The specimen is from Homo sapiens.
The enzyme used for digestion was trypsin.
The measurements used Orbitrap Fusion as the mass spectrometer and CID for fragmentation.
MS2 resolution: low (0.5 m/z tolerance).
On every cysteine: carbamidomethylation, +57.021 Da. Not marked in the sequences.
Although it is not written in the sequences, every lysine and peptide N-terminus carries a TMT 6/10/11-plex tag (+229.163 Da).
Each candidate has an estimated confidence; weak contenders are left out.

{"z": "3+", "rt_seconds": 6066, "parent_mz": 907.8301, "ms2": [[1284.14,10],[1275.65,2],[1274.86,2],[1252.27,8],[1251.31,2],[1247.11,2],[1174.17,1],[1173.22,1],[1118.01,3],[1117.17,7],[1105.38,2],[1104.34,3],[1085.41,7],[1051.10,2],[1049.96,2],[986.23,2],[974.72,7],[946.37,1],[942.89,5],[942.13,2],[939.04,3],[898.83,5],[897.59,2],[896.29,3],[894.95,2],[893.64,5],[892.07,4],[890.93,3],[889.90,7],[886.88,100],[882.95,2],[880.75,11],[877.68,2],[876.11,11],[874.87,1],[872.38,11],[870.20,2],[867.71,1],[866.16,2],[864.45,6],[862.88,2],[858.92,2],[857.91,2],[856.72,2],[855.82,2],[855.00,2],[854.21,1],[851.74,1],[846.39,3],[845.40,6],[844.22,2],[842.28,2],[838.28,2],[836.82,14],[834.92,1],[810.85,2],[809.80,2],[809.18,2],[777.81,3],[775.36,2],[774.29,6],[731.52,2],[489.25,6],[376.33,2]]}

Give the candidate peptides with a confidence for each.
SGDLGDM(+15.99)EPLKGTTPLMQK
ID confidence: confident, 99%

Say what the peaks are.
836.82 [y11++] | 1117.17 [y16++] | 974.72 [y13++] | 774.29 [b6] | 489.25 [b3] | 845.40 [y5] | 892.07 [y12-H2O++] | 939.04 [b14++] | 846.39 [y5 13C] | 775.36 [b6 13C]

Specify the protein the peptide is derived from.
Isoform 1AC of Catenin delta-1 (CTNND1, O60716-3), residues 920 to 938.

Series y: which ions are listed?
y5, y11, y13 and y16.

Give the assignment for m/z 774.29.
The ion b6 gives the peak at m/z 774.29; it corresponds to the first 6 residues (SGDLGD), charge 1+.

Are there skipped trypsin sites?
1, on the C-terminal side of K11.